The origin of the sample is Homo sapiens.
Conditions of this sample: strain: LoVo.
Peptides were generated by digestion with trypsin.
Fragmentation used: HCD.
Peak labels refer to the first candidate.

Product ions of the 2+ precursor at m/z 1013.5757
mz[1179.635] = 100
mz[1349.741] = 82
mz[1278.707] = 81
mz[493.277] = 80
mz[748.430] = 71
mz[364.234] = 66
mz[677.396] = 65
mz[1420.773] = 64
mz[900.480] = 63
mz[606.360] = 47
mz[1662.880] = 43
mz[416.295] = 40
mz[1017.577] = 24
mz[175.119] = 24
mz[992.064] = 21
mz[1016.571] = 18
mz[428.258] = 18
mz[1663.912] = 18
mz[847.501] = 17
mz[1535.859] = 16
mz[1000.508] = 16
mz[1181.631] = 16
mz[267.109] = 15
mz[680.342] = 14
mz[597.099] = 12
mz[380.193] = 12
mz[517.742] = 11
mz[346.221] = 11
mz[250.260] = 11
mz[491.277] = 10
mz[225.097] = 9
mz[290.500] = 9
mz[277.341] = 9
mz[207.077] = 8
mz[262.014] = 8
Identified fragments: y_1 175.12, internal HE 267.11, b_3-H2O 346.22, b_3 364.23, internal IHE 380.19, y_3 416.30, b_4 493.28, b_5 606.36, b_6 677.40, b_7 748.43, b_8 847.50, y_16++ 900.48, y_9 1016.57, y_10 1179.64, y_11 1278.71, y_12 1349.74, y_13 1420.77
Interpretation: LIHELAAVYTEAIADIKR 0.99
PTMs: none
Calculated mass: 2025.1259 Da
Mass error: +5.4 ppm
Share of listed intensity explained: 76%
Source protein: Symplekin (SYMPK, Q92797)